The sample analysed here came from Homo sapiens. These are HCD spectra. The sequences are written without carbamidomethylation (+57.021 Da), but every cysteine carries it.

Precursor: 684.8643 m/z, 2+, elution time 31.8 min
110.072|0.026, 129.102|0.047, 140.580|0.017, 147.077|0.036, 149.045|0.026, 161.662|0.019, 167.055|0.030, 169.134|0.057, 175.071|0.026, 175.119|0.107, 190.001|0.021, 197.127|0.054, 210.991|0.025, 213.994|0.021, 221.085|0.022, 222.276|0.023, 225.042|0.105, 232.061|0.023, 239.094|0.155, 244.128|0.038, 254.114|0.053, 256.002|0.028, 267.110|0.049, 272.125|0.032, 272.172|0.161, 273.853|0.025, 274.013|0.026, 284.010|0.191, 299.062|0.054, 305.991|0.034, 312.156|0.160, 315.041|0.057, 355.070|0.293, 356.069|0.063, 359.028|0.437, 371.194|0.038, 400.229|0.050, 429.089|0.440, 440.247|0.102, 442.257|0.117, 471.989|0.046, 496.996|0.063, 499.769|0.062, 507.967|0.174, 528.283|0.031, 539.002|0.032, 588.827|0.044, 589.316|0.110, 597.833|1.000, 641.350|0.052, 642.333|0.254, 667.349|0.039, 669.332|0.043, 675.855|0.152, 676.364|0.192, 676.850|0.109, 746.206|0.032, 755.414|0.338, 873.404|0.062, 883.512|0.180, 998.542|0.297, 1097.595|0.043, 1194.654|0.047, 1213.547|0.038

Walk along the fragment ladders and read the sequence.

A precursor at m/z 684.8643 with charge 2+ means a neutral mass of 1367.714 Da.

y series from the C-terminal end, starting value H2O + H+ (19.018):
y1 175.119: +156.101 = R
y2 272.172: +97.053 = P
y3 400.229: +128.057 = Q
y4 528.283: +128.054 = Q
y5 642.333: +114.050 = N
y6 755.414: +113.081 = L/I
y7 883.512: +128.098 = K
y8 998.542: +115.030 = D
y9 1097.595: +99.053 = V
y10 1194.654: +97.059 = P
From the final y ion to the full peptide (MH+): 174.07 = a gap consistent with S + S

Stepping through the b ions from the N-terminus, beginning from a proton (1.007):
b2 175.071: +174.064 = a gap consistent with S + S
b3 272.125: +97.054 = P
b4 371.194: +99.069 = V

Sequence with mass gaps: {174.064}PVDKLNQQPR. L is written for L/I.

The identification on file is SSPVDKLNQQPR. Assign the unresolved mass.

174.064: SS, 174.064 by calculation
The whole peptide comes to 1367.716 Da, against 1367.714 measured.

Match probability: 99%
Peaks accounted for: {"147.077": "a2", "169.134": "internal PV-CO", "175.071": "b2", "175.119": "y1", "197.127": "internal PV", "244.128": "a3", "254.114": "b3-H2O", "272.125": "b3", "272.172": "y2", "312.156": "internal PVD", "371.194": "b4", "400.229": "y3", "440.247": "internal PVDK", "442.257": "y7²⁺", "499.769": "y8²⁺", "528.283": "y4", "588.827": "y10-H2O²⁺", "589.316": "y10-NH3²⁺", "597.833": "y10²⁺", "641.350": "y11²⁺", "642.333": "y5", "675.855": "precursor-H2O²⁺", "676.364": "precursor-NH3²⁺", "755.414": "y6", "883.512": "y7", "998.542": "y8", "1097.595": "y9", "1194.654": "y10"}